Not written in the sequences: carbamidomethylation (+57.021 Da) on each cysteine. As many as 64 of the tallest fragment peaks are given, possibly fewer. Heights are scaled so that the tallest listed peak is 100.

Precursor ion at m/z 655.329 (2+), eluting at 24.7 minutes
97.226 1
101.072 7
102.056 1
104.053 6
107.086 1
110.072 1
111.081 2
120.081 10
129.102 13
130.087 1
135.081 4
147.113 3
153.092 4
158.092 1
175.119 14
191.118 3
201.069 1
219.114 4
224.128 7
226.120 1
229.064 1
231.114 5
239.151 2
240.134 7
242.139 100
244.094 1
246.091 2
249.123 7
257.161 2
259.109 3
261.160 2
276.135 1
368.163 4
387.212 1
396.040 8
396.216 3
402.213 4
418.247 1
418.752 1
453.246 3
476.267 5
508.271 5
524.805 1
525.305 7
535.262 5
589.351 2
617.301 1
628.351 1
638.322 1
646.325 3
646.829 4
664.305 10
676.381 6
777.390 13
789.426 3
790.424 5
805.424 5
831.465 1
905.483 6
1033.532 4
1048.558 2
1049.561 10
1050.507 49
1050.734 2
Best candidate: EFQKLESSWR, 0.99
Mods: none | Monoisotopic mass: 1308.6463 Da | Matched intensity: 24% | Backbone bonds with an ion: 5 of 9 | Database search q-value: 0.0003 | Taxon: Myxococcus xanthus | Order not fixed by the main ion series: E1-Q3, S7-W9
Peak identities:
  175.119 y1
  535.262 y4
  664.305 y5
  777.390 y6
  905.483 y7
  453.246 y7++
  158.092 y1-NH3
  508.271 y8-H2O++
  259.109 b2-H2O
  628.351 b5-H2O
  102.056 a1
  249.123 a2
  646.325 p-H2O++
  101.072 imm. Q
  120.081 imm. F
  646.829 p-H2O++ 13C

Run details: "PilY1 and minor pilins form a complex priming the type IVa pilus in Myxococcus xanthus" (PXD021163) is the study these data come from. The sample was prepared from Myxococcus xanthus DK 1622. Sample details: strain: DK1622 derivative. The peptides come from proteins digested with trypsin. The instrument in this experiment was Q Exactive.